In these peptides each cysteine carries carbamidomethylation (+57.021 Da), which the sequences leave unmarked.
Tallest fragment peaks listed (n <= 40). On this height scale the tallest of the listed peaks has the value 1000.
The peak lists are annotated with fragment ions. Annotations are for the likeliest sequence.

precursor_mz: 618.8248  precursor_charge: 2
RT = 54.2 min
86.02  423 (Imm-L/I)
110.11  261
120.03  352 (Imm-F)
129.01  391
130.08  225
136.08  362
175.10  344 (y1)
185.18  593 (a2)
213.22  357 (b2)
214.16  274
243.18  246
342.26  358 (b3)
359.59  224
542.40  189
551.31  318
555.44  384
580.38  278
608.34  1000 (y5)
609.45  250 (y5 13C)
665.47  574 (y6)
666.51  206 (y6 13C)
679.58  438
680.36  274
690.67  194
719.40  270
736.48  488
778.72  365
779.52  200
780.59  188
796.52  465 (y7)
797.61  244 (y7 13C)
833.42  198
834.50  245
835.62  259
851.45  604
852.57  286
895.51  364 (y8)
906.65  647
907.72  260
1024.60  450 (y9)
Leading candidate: VIEVMGTGFQR
Match confidence: very strong, 99%
Modifications: none | Chemical formula: C54H89N15O16S | Precursor mass error: +1.5 ppm | Explained intensity: 43% | Backbone bonds with an ion: 6 of 10 | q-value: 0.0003 | Protein: Uncharacterized protein (TGME49_297160, S8F8A4) | Residues: 286-296 | Protein's organism: Toxoplasma gondii | Observed mass: 1235.635 Da | Order taken from the database: V1-I2, T7-Q10

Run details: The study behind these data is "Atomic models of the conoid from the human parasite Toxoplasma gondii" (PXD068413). The sample was sourced from Toxoplasma gondii. The sample was digested using trypsin. Run on Orbitrap Eclipse. The fragment scans are low resolution (about ±0.5 m/z).